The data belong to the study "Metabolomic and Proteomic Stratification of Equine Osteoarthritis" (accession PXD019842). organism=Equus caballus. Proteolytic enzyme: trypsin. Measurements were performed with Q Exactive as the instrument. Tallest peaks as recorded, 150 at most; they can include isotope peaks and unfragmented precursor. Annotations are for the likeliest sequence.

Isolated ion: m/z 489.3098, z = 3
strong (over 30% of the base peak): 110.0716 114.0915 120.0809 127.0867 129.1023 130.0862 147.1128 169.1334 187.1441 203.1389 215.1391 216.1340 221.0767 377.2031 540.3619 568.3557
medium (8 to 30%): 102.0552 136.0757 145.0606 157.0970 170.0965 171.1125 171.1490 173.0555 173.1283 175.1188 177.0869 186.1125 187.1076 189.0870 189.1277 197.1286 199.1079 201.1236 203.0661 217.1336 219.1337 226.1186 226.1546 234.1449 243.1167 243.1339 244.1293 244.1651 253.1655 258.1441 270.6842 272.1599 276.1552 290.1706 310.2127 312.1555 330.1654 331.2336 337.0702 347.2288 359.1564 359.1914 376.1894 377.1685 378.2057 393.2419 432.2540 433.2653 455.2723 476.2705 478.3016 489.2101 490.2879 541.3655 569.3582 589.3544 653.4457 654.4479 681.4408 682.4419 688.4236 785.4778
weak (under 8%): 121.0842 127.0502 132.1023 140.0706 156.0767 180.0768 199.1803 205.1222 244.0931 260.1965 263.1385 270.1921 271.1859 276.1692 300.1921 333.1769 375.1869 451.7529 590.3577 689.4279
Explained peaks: 102.0552 imm(E), 127.0867 b2-NH3^2, 129.1023 y1-H2O, 130.0862 y1-NH3, 147.1128 y1, 219.1337 b4-H2O^2, 253.1655 b2-NH3, 260.1965 y2, 270.1921 b2, 276.1692 b5-NH3^2, 347.2288 y3, 393.2419 y7^2, 455.2723 b4, 476.2705 y4, 540.3619 a5, 541.3655 a5 isotope, 568.3557 b5, 569.3582 b5 isotope, 589.3544 y5, 590.3577 y5 isotope, 653.4457 a6, 654.4479 a6 isotope, 681.4408 b6, 682.4419 b6 isotope, 688.4236 y6, 689.4279 y6 isotope, 785.4778 y7
Peptide matches:
1. LRQGLLPVLESLK, 99%
Mods: none; Precursor mass error: +3.3 ppm; Matched intensity: 31%; Cleavages seen: 10 of 12; Precursor neutral mass: 1464.908 Da